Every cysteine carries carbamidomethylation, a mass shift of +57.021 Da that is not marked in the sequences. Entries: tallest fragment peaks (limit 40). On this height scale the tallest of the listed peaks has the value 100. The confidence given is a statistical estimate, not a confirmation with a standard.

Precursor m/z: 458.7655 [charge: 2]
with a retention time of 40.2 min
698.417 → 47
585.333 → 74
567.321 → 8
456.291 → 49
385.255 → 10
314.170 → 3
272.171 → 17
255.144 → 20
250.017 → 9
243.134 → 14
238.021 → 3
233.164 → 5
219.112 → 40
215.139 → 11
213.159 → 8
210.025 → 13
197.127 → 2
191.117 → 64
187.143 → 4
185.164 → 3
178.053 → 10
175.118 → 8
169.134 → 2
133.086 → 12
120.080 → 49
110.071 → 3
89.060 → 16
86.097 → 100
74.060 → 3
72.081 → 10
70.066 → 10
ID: AFIEALPR (confidence 0.99)
Mass error: -1.5 ppm | Matched intensity: 83% | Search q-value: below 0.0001 | Source protein: Methionine synthase (metH, A0A9R0UAI1) | Position in protein: 534-541 | Organism: Amycolatopsis mediterranei | Neutral mass: 915.516 Da | Stretches of unproven order: A1-F2
Marked peaks:
ion	m/z
Imm-P	70.066
Imm-L/I	86.097
Imm-F	120.080
y1	175.118
a2	191.117
int IE-28	215.139
b2	219.112
int IE	243.134
y2-17	255.144
y2	272.171
int IEA	314.170
y3	385.255
y4	456.291
y5-18	567.321
y5	585.333
y6	698.417

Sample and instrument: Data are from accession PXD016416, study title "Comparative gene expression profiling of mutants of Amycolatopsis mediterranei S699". The sample material stems from Amycolatopsis mediterranei S699. Conditions of this sample: material: cells. Digestion: trypsin. Instrument: Q Exactive.